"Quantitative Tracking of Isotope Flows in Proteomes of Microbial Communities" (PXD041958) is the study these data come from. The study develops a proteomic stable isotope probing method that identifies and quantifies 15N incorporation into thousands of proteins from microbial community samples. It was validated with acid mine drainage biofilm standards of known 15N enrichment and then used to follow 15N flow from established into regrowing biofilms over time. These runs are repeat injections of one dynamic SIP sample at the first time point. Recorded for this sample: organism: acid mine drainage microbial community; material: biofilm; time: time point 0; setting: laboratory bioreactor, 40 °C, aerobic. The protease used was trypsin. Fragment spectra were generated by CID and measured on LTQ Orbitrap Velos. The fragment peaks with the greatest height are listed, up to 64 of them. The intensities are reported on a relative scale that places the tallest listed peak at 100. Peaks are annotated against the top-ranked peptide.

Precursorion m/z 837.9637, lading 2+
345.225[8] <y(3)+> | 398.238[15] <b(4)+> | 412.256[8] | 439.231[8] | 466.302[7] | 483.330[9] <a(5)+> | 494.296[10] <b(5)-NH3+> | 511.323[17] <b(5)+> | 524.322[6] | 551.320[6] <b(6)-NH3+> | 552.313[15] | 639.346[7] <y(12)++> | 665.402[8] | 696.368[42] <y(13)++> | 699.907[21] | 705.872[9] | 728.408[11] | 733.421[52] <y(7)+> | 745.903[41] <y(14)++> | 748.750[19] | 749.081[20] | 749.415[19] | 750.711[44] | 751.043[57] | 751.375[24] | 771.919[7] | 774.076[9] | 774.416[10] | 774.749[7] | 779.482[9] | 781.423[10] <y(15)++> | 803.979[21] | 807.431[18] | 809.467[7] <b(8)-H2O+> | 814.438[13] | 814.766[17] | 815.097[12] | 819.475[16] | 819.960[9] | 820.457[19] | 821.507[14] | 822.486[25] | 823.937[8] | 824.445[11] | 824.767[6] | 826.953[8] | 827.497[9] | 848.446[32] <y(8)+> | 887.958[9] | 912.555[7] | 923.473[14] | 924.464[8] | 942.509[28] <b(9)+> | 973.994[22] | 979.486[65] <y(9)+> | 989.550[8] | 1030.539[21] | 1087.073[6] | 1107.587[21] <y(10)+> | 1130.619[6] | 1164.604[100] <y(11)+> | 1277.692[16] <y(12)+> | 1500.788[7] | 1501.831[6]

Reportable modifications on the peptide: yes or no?
The answer is no.

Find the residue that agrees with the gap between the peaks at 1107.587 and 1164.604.
The gap amounts to 57.017; the matching residue is glycine (G) at residue mass 57.021.

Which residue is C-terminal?
Arginine [R].

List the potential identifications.
1. LAVNIGKMDSSTLGIR | confident

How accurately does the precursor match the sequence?
m/z (calc) = 837.9640; error = -0.4 ppm.